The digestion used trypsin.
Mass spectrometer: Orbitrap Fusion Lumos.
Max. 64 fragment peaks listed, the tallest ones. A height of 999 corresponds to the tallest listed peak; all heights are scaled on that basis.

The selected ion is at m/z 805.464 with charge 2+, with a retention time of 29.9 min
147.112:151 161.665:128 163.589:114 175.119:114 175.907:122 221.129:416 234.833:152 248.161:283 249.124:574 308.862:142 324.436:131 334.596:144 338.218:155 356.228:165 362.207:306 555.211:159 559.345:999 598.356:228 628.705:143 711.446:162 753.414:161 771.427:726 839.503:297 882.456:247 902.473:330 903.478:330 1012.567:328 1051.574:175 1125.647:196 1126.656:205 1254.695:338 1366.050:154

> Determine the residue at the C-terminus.
The residue is lysine (K).

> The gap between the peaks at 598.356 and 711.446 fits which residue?
The residue matching the gap of 113.090 is leucine or isoleucine (L/I), residue mass 113.084.

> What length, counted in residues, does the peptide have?
It has 14 residues.

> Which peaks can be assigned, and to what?
147.112 y1+
248.161 y2+
559.345 y5+
771.427 y7+
1012.567 y9+
1125.647 y10+
1254.695 y11+
356.228 b3+
598.356 b5+
711.446 b6+
839.503 b7+
1051.574 b9+
753.414 y7-H2O+
882.456 y8-NH3+
338.218 b3-H2O+
1126.656 y10+ iso1

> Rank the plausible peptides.
KNIEILQPDPTITK (prob. 99%)

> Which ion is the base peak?
The peak at m/z 559.345 comes from y5+, that is, the last 5 residues (PTITK), charge 1+.